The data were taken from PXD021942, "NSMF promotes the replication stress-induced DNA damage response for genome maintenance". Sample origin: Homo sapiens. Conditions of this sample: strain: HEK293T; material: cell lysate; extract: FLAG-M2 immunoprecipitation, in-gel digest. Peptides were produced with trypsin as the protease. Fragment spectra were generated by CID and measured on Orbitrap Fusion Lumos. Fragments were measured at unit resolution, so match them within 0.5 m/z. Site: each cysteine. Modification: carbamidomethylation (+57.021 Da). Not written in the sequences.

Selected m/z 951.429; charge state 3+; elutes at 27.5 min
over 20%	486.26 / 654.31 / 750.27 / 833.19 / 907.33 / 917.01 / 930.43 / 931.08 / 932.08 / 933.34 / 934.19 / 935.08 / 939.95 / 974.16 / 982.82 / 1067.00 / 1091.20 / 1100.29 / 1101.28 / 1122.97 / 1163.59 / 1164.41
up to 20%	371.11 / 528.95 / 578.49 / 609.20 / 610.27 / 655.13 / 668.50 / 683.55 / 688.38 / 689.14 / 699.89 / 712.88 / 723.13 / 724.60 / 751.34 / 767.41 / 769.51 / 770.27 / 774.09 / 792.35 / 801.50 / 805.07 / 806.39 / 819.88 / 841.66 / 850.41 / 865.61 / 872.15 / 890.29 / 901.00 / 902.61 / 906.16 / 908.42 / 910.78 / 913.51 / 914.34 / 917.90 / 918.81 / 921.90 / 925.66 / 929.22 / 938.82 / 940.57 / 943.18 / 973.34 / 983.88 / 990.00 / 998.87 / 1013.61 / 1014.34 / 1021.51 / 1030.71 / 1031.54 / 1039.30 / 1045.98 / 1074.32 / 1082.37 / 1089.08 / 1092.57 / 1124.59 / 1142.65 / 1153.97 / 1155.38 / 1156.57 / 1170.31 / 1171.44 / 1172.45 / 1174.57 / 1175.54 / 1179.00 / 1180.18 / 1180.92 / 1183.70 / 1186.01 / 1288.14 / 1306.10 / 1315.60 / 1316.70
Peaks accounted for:
486.26,y4
654.31,y6
655.13,y6 iso1
769.51,b15^2
792.35,b8
841.66,b17^2
907.33,b9
908.42,b9 iso1
973.34,y18^2
1074.32,y9
1122.97,y21^2
1171.44,y10
1315.60,y12
Candidate peptides:
1. NGADHLLADAYSGHDGSPEM[+31.9898]QPAPQNK [unlikely]
Observed mass: 2851.265 Da